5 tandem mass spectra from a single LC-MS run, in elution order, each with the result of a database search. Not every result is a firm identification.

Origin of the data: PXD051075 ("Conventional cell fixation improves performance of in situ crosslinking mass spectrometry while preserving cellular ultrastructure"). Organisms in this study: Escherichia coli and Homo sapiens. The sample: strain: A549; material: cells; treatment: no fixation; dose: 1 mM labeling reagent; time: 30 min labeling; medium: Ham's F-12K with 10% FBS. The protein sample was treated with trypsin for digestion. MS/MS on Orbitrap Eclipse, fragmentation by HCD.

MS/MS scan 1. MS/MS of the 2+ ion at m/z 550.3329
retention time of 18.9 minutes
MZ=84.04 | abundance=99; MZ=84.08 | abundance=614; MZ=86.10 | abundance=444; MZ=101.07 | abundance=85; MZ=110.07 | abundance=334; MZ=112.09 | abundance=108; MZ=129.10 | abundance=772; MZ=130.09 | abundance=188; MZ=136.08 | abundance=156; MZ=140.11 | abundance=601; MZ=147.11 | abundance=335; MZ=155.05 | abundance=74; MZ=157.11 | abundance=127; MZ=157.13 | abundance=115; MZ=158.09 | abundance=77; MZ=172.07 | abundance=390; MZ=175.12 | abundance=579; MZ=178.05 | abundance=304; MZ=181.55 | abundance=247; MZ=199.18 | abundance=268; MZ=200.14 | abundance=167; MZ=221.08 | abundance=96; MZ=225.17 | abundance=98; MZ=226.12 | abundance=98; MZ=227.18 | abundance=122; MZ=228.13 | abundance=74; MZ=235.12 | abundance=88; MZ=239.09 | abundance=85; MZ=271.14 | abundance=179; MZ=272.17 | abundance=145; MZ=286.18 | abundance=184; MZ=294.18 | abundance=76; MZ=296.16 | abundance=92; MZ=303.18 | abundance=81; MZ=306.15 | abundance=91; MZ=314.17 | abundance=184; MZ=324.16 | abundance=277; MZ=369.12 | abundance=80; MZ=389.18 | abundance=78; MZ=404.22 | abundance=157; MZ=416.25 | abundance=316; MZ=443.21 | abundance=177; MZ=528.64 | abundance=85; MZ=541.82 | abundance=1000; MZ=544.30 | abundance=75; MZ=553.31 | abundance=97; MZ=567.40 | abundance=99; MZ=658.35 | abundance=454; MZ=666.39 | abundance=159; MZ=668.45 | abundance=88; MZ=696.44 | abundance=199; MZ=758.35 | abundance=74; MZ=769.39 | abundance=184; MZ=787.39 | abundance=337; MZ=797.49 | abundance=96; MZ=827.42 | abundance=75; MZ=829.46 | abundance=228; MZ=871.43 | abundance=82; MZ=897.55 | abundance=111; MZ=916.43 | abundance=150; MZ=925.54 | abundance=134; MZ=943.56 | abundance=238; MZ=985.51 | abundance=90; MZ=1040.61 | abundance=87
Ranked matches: {"RIIK(prop)ETQR": "fairly high, 90%"}
Mass error: +0.3 ppm; Matched intensity: 29%; Bond coverage: 5 of 7; Observed mass: 1098.651 Da; Order not shown by the fragments: I2-K4
Matched peaks: 84.04 immonium E-H2O | 86.10 immonium L/I | 101.07 immonium Q | 112.09 immonium R-NH3 | 157.11 y1-H2O | 158.09 y1-NH3 | 175.12 y1 | 303.18 y2 | 404.22 y3 | 541.82 p-NH3++ | 567.40 b4 | 668.45 a5 | 696.44 b5 | 797.49 b6 | 897.55 a7 | 925.54 b7 | 943.56 y7

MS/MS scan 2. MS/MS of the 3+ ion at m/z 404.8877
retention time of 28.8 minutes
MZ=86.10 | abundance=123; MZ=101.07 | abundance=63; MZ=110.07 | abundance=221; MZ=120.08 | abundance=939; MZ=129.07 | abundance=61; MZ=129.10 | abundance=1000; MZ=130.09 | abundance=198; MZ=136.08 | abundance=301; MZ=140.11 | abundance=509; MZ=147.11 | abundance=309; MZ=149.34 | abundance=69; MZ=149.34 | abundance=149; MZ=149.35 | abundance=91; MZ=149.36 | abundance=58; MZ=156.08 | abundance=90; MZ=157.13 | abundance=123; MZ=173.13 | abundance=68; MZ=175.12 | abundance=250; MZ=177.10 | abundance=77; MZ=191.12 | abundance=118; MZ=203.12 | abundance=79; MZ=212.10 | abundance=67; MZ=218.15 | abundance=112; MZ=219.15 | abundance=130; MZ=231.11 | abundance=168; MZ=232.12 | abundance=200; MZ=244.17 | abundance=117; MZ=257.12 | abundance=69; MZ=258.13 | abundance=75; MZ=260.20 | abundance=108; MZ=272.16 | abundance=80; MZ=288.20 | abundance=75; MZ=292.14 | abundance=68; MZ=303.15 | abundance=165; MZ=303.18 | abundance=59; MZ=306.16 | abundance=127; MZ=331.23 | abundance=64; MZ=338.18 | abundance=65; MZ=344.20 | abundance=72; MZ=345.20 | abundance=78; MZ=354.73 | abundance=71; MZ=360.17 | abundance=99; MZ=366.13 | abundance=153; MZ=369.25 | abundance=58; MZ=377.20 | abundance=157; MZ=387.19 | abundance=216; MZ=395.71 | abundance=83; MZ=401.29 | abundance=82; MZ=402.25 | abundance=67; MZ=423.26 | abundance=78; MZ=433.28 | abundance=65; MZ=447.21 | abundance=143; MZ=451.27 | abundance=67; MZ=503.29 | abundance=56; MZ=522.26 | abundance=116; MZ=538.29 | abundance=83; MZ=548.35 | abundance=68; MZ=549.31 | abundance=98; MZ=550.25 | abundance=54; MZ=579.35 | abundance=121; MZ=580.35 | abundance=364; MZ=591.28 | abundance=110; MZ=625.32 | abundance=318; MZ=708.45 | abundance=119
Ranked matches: {"ALK(prop)ASAPAPGHH": "very low, 25%", "QRHDGAFLIR": "very low, 10%"}
Observed mass: 1211.641 Da
Matched peaks, assuming the first: 86.10 immonium L/I | 110.07 immonium H | 156.08 y1 | 157.13 a2 | 369.25 b3 | 387.19 y8++ | 423.26 b4-NH3 | 447.21 y4 | 580.35 b6-H2O

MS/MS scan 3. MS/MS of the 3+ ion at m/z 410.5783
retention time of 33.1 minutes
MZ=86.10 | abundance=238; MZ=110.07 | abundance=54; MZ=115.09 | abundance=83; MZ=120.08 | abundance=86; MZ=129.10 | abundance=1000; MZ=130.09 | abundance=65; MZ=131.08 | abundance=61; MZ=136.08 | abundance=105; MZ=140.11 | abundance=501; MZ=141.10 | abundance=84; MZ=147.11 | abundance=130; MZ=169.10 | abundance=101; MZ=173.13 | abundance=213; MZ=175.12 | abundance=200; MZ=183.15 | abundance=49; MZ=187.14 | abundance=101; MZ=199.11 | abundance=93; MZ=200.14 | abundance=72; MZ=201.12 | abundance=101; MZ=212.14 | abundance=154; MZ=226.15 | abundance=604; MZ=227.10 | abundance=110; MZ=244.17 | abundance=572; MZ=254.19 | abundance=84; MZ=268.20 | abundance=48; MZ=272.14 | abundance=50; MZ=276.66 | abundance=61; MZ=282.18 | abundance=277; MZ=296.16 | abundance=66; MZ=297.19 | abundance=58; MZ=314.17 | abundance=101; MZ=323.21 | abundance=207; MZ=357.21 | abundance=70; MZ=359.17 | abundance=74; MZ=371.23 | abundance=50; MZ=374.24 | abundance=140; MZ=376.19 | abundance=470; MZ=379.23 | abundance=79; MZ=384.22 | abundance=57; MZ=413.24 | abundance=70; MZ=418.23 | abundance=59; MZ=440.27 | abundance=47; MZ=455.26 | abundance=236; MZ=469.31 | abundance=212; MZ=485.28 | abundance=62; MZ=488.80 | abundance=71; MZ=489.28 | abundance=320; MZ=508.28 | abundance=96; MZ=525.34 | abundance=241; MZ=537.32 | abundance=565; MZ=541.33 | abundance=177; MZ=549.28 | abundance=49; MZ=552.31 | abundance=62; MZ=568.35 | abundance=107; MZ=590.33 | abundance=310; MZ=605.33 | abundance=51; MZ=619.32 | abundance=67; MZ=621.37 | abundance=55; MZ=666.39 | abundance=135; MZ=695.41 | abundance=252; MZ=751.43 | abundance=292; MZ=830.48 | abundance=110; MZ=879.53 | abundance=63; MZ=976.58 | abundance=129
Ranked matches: {"KVEK(prop)VTISNR": "fairly high, 85%"}
Mass error: -0.7 ppm; Matched intensity: 19%; Bond coverage: 6 of 9; Observed mass: 1228.713 Da; Order not shown by the fragments: K1-E3, S8-N9
Matched peaks: 86.10 immonium L/I | 175.12 y1 | 272.14 y2-NH3 | 357.21 b3 | 359.17 y3-NH3 | 371.23 b6++ | 376.19 y3 | 489.28 y4 | 541.33 b4 | 590.33 y5

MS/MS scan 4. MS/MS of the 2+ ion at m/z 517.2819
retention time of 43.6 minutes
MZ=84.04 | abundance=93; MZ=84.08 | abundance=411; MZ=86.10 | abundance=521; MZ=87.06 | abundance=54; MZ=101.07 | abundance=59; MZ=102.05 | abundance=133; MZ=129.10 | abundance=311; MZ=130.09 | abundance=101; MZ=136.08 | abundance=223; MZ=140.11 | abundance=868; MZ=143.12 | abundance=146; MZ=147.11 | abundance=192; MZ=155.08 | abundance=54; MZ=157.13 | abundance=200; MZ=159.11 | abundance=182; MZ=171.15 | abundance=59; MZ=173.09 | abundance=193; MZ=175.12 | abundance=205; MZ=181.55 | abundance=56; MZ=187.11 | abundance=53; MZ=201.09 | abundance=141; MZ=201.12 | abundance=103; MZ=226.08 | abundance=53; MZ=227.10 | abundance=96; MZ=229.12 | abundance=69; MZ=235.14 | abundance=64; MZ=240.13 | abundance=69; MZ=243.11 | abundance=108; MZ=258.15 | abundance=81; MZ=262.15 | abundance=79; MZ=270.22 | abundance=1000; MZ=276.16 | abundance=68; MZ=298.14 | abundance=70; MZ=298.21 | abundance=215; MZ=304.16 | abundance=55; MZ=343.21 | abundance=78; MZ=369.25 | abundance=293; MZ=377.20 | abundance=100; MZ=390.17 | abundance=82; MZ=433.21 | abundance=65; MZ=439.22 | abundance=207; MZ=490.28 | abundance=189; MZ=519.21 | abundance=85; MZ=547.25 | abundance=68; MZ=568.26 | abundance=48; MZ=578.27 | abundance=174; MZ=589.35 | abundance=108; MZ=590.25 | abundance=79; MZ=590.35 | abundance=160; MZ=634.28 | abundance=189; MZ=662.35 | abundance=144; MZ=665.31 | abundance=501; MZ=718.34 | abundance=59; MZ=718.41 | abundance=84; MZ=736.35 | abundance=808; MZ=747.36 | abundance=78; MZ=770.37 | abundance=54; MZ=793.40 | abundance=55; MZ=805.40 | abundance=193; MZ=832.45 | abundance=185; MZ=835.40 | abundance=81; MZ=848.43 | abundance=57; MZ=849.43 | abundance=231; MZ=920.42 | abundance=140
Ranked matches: {"K(prop)LAPEYEK": "fairly high, 90%"}
Mass error: +0.1 ppm; Matched intensity: 55%; Bond coverage: 7 of 7; Observed mass: 1032.549 Da; Order not shown by the fragments: none
Matched peaks: 84.04 immonium E-H2O | 84.08 immonium K-NH3 | 86.10 immonium L/I | 102.05 immonium E | 129.10 y1-H2O | 130.09 y1-NH3 | 136.08 immonium Y | 147.11 y1 | 157.13 a1 | 227.10 internal PE | 258.15 y2-H2O | 270.22 a2 | 276.16 y2 | 298.14 internal APE | 298.21 b2 | 369.25 b3 | 390.17 internal PEY | 439.22 y3 | 519.21 internal PEYE | 568.26 y4 | 665.31 y5 | 718.34 y6-H2O | 736.35 y6 | 849.43 y7

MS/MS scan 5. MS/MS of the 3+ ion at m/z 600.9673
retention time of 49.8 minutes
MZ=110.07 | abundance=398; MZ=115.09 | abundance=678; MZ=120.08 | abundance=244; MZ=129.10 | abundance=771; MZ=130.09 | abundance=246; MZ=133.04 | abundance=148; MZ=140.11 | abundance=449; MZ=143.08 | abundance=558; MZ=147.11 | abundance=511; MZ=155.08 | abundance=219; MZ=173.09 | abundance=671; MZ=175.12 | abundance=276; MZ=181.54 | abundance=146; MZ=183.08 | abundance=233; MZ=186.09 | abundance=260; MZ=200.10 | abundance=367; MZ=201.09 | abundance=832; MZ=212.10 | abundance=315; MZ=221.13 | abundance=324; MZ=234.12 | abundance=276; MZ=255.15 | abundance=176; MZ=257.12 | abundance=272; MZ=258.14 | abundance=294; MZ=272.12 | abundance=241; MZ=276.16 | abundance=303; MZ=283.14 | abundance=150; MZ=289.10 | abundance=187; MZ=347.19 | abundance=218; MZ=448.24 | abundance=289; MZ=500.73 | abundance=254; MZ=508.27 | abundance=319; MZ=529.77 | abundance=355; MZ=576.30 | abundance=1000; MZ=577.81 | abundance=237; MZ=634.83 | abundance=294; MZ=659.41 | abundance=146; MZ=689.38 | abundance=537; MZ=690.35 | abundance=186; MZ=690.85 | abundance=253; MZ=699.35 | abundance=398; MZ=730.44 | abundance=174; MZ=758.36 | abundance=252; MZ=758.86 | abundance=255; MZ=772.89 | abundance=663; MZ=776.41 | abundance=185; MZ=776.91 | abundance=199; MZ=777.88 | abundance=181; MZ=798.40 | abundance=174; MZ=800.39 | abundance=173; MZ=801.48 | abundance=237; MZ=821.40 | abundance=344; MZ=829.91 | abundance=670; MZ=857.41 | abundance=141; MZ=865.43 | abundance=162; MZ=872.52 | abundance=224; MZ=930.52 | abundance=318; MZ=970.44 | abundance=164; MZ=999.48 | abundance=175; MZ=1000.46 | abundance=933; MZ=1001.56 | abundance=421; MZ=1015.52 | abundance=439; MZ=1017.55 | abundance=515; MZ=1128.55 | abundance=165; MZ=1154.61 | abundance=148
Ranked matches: {"AANFENHSGK(prop)LGATAEK": "fairly high, 90%"}
Mass error: -0.1 ppm; Matched intensity: 60%; Bond coverage: 14 of 16; Observed mass: 1799.880 Da; Order not shown by the fragments: G9-K10, G12-A13
Matched peaks: 110.07 immonium H | 115.09 a2 | 120.08 immonium F | 129.10 y1-H2O | 130.09 y1-NH3 | 143.08 b2 | 147.11 y1 | 155.08 internal AT-H2O | 173.09 internal AT | 183.08 internal AE-H2O | 186.09 internal AN | 201.09 internal AE | 257.12 b3 | 258.14 y2-H2O | 276.16 y2 | 347.19 y3 | 448.24 y4 | 576.30 y6 | 577.81 y11++ | 634.83 y12++ | 689.38 y7 | 690.35 y13-H2O++ | 690.85 y13-NH3++ | 699.35 y13++ | 772.89 y14++ | 821.40 y15-NH3++ | 829.91 y15++ | 865.43 y16++ | 930.52 y9 | 1017.55 y10 | 1154.61 y11